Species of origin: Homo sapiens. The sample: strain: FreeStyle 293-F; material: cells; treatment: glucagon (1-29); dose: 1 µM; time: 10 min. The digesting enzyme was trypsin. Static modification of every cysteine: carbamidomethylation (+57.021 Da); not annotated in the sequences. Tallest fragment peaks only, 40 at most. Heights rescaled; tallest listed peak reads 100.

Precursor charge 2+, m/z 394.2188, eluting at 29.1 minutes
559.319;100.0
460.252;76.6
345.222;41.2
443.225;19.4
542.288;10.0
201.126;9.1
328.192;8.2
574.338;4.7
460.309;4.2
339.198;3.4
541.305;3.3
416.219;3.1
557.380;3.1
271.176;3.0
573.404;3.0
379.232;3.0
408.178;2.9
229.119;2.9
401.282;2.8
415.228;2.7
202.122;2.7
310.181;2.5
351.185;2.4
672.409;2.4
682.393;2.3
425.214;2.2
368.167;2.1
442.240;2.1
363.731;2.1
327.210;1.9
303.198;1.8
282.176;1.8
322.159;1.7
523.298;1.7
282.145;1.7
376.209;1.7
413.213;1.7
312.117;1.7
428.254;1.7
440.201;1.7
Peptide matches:
- LDGRVID: 70%
Neutral mass: 786.423 Da
What each peak is: 559.319 y5, 229.119 b2, 442.240 b4, 541.305 b5, 328.192 y3-H2O, 542.288 y5-NH3, 425.214 b4-NH3, 523.298 b5-H2O, 201.126 a2